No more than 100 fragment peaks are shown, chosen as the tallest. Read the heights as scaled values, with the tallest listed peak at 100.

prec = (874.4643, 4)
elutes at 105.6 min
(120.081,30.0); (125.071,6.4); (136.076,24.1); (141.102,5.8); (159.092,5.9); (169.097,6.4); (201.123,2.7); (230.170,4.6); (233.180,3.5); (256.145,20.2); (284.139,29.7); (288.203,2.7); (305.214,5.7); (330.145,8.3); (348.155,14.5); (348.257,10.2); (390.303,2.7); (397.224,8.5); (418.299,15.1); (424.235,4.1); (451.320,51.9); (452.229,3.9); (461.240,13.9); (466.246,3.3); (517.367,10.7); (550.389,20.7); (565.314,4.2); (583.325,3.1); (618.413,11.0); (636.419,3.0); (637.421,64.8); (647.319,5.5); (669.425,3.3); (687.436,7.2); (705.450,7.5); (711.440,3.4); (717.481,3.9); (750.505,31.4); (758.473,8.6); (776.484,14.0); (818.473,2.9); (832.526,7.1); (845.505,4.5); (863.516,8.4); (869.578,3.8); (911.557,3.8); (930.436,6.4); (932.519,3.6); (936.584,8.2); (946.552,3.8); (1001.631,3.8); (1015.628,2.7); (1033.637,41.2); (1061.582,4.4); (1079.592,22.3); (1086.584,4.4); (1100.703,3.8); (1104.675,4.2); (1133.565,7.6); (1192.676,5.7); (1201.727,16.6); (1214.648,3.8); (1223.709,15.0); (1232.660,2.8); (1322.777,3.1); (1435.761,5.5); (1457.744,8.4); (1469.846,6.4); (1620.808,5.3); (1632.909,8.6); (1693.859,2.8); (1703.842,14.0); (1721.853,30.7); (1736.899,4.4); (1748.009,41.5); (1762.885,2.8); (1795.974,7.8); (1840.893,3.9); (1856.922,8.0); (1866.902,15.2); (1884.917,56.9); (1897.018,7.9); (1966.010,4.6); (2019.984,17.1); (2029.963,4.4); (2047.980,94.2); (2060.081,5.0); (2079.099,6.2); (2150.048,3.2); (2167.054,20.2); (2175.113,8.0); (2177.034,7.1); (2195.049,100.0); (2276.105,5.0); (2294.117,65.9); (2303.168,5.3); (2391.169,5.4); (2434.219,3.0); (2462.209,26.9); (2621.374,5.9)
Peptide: [TMTpro]-IVTSASTDLQDYTYYFVPAPWLSVK[TMTpro] and a sodium ion in place of a proton (+21.982 Da), position not fixed by the fragments (probable, 90%)
From protein: AP-2 complex subunit alpha-2 (Ap2a2, P18484); Protein positions: 236-260; Species: Rattus norvegicus
Marked peaks: 451.320 -> y1, 550.389 -> y2, 637.421 -> y3, 750.505 -> y4, 936.584 -> y5, 1033.637 -> y6, 1104.675 -> y7, 1201.727 -> y8, 2175.113 -> y15, 2303.168 -> y16, 418.299 -> b1, 517.367 -> b2, 618.413 -> b3, 705.450 -> b4, 776.484 -> b5, 863.516 -> b6, 1079.592 -> b8, 1192.676 -> b9, 1457.744 -> b11, 1620.808 -> b12, 1721.853 -> b13, 1884.917 -> b14, 2047.980 -> b15, 2195.049 -> b16, 2294.117 -> b17, 2391.169 -> b18, 2462.209 -> b19, 1015.628 -> y6-H2O, 687.436 -> b4-H2O, 758.473 -> b5-H2O, 845.505 -> b6-H2O, 946.552 -> b7-H2O, 1061.582 -> b8-H2O, 1703.842 -> b13-H2O, 1866.902 -> b14-H2O, 2029.963 -> b15-H2O, 2177.034 -> b16-H2O, 2276.105 -> b17-H2O, 390.303 -> a1, 1693.859 -> a13, 1856.922 -> a14, 2019.984 -> a15, 2167.054 -> a16, 2434.219 -> a19, 141.102 -> internal-PA-CO, 169.097 -> internal-PA, 201.123 -> internal-VT, 256.145 -> internal-PW-CO, 284.139 -> internal-PW, 397.224 -> internal-PWL, 452.229 -> internal-PAPW, 565.314 -> internal-PAPWL, 583.325 -> internal-PWLSV, 120.081 -> imm F, 136.076 -> imm Y, 159.092 -> imm W, 305.214 -> tag ion

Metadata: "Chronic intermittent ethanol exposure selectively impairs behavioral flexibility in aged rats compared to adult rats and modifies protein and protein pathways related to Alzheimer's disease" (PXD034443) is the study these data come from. Sample: Rattus norvegicus. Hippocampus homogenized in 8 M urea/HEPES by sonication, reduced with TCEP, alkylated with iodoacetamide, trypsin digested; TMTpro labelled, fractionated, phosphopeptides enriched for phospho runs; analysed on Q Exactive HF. Sample details: material: hippocampus; time: aged (70 weeks old at start); tmt mix: ethanol gavage and water gavage rats; fraction: 5. Proteins were subjected to digestion with trypsin. Acquired on Q Exactive HF.